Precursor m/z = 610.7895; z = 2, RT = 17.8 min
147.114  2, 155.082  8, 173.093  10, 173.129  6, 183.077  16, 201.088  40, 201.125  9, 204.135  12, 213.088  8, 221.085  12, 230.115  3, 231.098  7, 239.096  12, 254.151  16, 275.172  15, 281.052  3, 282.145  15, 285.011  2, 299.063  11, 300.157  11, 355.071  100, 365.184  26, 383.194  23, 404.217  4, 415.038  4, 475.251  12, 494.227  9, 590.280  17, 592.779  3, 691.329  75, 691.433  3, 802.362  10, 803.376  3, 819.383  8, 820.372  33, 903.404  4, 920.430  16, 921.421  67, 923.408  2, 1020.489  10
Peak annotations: [(147.114, "y1 +K"), (204.135, "y2 +G"), (275.172, "y3 +A"), (404.217, "y4 +E"), (475.251, "y5 +A"), (590.280, "y6 +D"), (691.329, "y7 +T"), (820.372, "y8 +Q[+0.9840]"), (921.421, "y9 +T"), (1020.489, "y10 +V"), (201.088, "b2 +EA"), (300.157, "b3 +V"), (802.362, "y8-H2O"), (903.404, "y9-H2O"), (183.077, "b2-H2O"), (282.145, "b3-H2O"), (383.194, "b4-H2O"), (173.093, "a2"), (173.129, "internal VT-CO"), (201.125, "internal VT"), (213.088, "internal TQ[+0.9840]-H2O"), (231.098, "internal TQ[+0.9840]")]
Possible peptides:
  EAVTQ[+0.9840]TDAEAGK | 99%
Monoisotopic mass: 1219.5568 Da | Error: +6.2 ppm | Matched intensity: 63% | Backbone bonds with an ion: 10 of 11 | Protein: Armadillo repeat-containing X-linked protein 4 (ARMCX4, Q5H9R4) | Residues: 146-157 | Precursor neutral mass: 1219.564 Da

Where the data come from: Derived from Homo sapiens. Enzyme used for proteolysis: trypsin. Fragmentation was carried out by HCD.